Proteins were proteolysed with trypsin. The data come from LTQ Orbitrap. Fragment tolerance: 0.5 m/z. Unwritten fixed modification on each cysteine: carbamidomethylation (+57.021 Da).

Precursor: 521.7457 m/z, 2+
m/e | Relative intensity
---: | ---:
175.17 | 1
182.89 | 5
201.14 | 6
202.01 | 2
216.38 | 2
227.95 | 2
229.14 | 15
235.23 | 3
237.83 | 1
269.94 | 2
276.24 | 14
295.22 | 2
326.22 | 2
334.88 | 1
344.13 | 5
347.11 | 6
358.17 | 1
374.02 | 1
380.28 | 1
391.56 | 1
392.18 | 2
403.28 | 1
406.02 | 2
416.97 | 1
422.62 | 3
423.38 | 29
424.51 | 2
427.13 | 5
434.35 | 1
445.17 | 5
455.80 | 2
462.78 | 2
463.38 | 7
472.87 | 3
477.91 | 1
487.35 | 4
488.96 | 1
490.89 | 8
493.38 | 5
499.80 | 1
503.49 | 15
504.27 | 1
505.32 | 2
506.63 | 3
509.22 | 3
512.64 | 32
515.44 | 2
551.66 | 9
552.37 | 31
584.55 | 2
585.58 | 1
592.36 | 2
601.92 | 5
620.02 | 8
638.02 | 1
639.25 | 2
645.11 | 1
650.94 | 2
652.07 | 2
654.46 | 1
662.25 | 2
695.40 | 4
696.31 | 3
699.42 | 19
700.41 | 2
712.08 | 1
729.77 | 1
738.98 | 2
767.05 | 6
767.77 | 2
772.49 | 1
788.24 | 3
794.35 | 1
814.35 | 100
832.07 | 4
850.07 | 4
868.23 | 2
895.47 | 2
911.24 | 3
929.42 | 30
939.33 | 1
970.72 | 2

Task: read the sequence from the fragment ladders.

Precursor neutral mass is 1041.477 Da (m/z 521.7457, charge state 2+).

y ions read from the C-terminal end; the starting point is water plus a proton (19.018):
y2 276.24: +257.22 = a gap consistent with A + W, or C(+57.02) + P, or E + K/Q, or R + T
y3 423.38: +147.14 = F
y4 552.37: +128.99 = E
y5 699.42: +147.05 = F
y6 814.35: +114.93 = D
y7 929.42: +115.07 = D
Gap from the last y ion to MH+: 113.06 = L/I

Here is the b series, read from the N-terminus and starting from a proton (1.007):
b2 229.14: +228.13 = a gap consistent with D + L/I, or E + V, or M + P, or N + N
b3 344.13: +114.99 = D
b5 620.02: +275.89 = a gap consistent with E + F, or E + M(+15.99), or L/I + Y
Remaining mass between the last b ion and MH+ - H2O: 404.45 = a gap (residues unknown)

The steps fix LDDFEF[gap 257.22], where a mass stands for residues that they leave open. Leu and Ile weigh the same, so both are written L.

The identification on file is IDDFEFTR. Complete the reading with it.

TR accounts for the 257.22 gap (calc. 257.149).
The peptide's calculated mass is 1041.477 Da.

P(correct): 99%
Peak assignments:
mz,ion
201.14,a2
229.14,b2
276.24,y2
326.22,b3-H2O
344.13,b3
423.38,y3
424.51,y3 isotope
512.64,precursor-H2O^2+
552.37,y4
620.02,b5
699.42,y5
700.41,y5 isotope
814.35,y6
929.42,y7